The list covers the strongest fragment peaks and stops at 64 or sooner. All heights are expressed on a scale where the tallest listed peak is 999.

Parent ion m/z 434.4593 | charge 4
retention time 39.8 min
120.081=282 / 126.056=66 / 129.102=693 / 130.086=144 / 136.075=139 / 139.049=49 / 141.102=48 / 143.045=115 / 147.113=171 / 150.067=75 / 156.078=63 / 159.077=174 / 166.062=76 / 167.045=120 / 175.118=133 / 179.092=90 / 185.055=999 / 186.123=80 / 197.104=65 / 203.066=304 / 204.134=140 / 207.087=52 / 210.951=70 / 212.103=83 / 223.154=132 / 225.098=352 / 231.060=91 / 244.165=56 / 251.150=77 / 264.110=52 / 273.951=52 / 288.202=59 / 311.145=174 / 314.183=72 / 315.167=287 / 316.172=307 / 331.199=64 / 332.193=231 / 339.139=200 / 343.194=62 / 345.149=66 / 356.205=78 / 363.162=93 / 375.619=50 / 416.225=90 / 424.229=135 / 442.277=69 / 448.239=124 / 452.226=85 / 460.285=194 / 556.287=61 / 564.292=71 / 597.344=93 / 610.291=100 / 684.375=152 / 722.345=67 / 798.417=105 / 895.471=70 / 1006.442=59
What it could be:
#1 DDGGSHIGTPNSHKQGK (confidence 99%)
PTMs: none
Elemental formula: C70H111N25O27
Precursor error: -0.0 ppm
Protein match: GPI anchored protein, putative (AFUA_4G09600, Q4WPK6)
Position in protein: 468-484
Residues whose order the peaks leave open: G3-T9
Ion assignments: y1-H2O+ 129.102, y1-NH3+ 130.086, y1+ 147.113, y2-H2O+ 186.123, a2+ 203.066, y2+ 204.134, b2+ 231.060, y3-H2O+ 314.183, y3-NH3+ 315.167, y3+ 332.193, int. NSH 339.139, y4-H2O+ 442.277, y8++ 448.239, y4+ 460.285, y5+ 597.344, y6+ 684.375, y7+ 798.417, y8+ 895.471

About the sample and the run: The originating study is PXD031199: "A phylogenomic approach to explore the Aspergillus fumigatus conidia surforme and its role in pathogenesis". Conditions of this sample: material: conidial surface peptides (trypsin shaving); medium: potato dextrose agar. Proteins were digested with trypsin. The data come from Q Exactive HF.